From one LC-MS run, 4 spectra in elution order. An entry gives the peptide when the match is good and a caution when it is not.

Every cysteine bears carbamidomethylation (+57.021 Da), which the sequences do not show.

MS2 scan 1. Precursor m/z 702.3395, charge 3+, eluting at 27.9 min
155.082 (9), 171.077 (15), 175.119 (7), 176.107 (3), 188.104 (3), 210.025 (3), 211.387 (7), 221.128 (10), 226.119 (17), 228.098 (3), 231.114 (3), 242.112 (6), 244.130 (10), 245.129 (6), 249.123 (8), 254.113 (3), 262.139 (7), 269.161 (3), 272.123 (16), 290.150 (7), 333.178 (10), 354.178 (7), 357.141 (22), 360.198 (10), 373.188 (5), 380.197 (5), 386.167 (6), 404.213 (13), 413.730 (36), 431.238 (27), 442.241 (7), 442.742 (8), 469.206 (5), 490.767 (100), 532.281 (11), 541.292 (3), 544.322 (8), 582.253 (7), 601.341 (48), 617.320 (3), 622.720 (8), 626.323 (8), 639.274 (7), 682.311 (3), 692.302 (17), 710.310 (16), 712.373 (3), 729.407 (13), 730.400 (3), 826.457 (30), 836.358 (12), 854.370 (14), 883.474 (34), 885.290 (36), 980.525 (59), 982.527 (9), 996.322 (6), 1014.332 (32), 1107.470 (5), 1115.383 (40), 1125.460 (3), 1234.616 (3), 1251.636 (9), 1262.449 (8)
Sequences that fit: unidentified

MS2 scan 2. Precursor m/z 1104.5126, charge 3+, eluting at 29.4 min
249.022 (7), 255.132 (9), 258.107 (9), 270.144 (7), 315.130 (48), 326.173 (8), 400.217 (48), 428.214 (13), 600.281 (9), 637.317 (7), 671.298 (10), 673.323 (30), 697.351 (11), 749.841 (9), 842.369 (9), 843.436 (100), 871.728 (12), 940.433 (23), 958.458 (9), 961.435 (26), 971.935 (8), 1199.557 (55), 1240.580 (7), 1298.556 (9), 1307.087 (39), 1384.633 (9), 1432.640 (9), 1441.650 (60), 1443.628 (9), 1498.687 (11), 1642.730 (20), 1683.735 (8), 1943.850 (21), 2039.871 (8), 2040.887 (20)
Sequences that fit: unassigned

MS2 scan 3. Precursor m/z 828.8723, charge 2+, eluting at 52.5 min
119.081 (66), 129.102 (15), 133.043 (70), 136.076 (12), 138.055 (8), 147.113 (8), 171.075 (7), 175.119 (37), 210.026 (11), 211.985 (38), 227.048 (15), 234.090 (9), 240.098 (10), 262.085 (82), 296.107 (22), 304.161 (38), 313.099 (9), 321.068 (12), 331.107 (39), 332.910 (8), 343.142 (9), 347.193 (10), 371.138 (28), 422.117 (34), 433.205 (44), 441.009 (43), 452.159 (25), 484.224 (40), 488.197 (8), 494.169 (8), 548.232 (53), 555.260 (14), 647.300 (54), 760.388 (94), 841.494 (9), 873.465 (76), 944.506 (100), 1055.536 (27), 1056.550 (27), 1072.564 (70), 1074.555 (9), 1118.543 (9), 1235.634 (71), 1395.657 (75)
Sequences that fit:
1) TCCYQALLVDEER - high
Bond coverage: 11 of 12 | Protein: Semaphorin-3B (SEMA3B, Q13214) | Organism: Homo sapiens | Residues whose order the peaks leave open: T1-C2
Peak identities: imm. C(cam) at 133.043 | imm. Y at 136.076 | y1 at 175.119 | a2 at 234.090 | b2 at 262.085 | y2 at 304.161 | internal CC at 321.068 | b3 at 422.117 | y3 at 433.205 | internal CYQ at 452.159 | y4 at 548.232 | y5 at 647.300 | y6 at 760.388 | y7 at 873.465 | y8 at 944.506 | y9-NH3 at 1055.536 | y9 at 1072.564 | y10 at 1235.634 | y11 at 1395.657

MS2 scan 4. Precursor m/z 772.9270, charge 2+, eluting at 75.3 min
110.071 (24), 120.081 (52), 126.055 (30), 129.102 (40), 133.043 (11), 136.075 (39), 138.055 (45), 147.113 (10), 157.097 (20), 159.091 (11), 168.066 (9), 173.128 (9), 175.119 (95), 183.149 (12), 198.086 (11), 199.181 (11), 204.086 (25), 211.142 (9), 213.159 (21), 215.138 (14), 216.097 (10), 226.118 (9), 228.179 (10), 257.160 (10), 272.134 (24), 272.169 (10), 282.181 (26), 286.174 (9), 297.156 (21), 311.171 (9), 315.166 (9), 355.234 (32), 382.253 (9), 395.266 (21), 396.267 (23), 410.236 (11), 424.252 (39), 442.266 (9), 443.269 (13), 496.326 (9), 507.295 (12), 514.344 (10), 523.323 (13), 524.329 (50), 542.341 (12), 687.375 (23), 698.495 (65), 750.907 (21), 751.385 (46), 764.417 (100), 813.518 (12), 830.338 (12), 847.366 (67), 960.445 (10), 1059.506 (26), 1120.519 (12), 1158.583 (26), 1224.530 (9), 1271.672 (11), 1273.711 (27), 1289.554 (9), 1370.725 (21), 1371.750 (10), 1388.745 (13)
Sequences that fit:
1) RDTMVEDLVVLVR - high
Bond coverage: 9 of 12 | Protein: Complement component C8 beta chain (C8B, P07358) | Organism: Homo sapiens | Residues whose order the peaks leave open: T3-E6
Peak identities: y1 at 175.119 | y2-NH3 at 257.160 | b2 at 272.134 | y6 at 698.495 | precursor-NH3 2+ at 764.417 | y7 at 813.518 | b7-NH3 at 830.338 | b7 at 847.366 | b8 at 960.445 | b9 at 1059.506 | b10 at 1158.583 | b11 at 1271.672 | y11 at 1273.711 | b12 at 1370.725 | y12 at 1388.745

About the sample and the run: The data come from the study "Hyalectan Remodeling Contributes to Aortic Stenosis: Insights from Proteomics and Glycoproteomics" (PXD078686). The origin of the sample is Homo sapiens. Human aortic valve leaflets from heart transplant donors (controls) and from patients with calcific aortic valve disease, the latter split into noncalcified and calcified regions, were profiled by extracellular matrix proteomics to study hyalectan remodelling. This dataset holds the guanidine hydrochloride (core matrisome) extracts. Conditions of this sample: material: aortic valve leaflet; extract: 4 M guanidine hydrochloride extract (core matrisome), deglycosylated. The digesting enzyme was trypsin. Peptides were fragmented with HCD and the spectra were recorded on Q Exactive HF.